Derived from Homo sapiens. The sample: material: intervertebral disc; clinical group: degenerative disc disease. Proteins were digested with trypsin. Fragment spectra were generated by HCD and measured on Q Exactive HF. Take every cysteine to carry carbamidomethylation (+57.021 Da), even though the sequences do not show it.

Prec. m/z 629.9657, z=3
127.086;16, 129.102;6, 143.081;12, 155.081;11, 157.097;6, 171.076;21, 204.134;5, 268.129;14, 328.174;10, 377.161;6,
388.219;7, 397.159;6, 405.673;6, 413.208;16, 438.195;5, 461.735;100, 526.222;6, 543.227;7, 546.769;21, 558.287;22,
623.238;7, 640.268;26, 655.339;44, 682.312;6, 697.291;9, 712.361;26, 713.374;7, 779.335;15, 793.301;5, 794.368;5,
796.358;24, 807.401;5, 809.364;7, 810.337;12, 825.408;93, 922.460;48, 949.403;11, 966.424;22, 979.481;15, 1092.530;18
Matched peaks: 204.13 = y2 +GK; 388.22 = y4 +PS; 558.29 = y6 +P(+15.99)G; 655.34 = y7 +P; 328.17 = y7^2+; 712.36 = y8 +G; 825.41 = y9 +P(+15.99); 413.21 = y9^2+; 922.46 = y10 +P; 461.74 = y10^2+; 979.48 = y11 +G; 1092.53 = y12 +P(+15.99); 546.77 = y12^2+; 157.10 = b2 +VG; 682.31 = b8; 796.36 = b9 +N; 966.42 = b11 +P(+15.99)G; 807.40 = y9-H2O; 809.36 = y18-NH3^2+; 779.34 = b9-NH3; 949.40 = b11-NH3; 129.10 = a2; 127.09 = internal GP-CO; 143.08 = internal P(+15.99)G-CO; 155.08 = internal GP; 171.08 = internal P(+15.99)G; 268.13 = internal GPP(+15.99); 438.20 = internal P(+15.99)GPP(+15.99)G; 526.22 = internal PP(+15.99)GSNG
Top hit: VGPP(+15.99)GSNGNP(+15.99)GPP(+15.99)GPP(+15.99)GPSGK
Estimated confidence: likely, 65%
Also possible: something else, unlikely, 35%
Measured neutral mass: 1886.875 Da